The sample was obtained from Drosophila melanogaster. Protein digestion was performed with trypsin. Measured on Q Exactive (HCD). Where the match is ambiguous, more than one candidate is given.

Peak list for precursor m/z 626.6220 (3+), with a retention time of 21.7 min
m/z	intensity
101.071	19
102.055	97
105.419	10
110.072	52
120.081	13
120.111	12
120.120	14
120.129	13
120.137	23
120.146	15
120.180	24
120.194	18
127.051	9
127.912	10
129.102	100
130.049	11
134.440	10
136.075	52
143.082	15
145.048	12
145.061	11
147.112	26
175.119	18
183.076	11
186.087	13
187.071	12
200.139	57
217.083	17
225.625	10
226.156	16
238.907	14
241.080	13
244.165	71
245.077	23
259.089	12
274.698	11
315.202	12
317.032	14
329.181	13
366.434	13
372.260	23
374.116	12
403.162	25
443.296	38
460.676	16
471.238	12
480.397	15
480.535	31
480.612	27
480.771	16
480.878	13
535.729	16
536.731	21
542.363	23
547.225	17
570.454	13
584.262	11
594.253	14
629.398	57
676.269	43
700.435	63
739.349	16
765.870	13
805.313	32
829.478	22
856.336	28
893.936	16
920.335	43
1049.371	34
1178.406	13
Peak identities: 147.112 is y(1) | 244.165 is y(2) | 372.260 is y(3) | 443.296 is y(4) | 542.363 is y(5) | 629.398 is y(6) | 315.202 is y(6)^2 | 700.435 is y(7) | 829.478 is y(8) | 547.225 is b(5) | 676.269 is b(6) | 805.313 is b(7) | 403.162 is b(7)^2 | 920.335 is b(8) | 460.676 is b(8)^2 | 1049.371 is b(9) | 1178.406 is b(10) | 129.102 is y(1)-H2O | 226.156 is y(2)-H2O | 856.336 is b(8)-CH4SO | 329.181 is ASVA internal | 374.116 is EED internal | 102.055 is E immonium
Possible identities:
  M[Oxidation]RADGEEDEEASVAKPK - 99%
Mods: oxidation on M1; Precursor error: -1.6 ppm; Matched intensity: 50%; From protein: Nucleolar protein 14 homolog (l(3)07882, Q9VEJ2); Protein positions: 290-306; Neutral mass: 1876.844 Da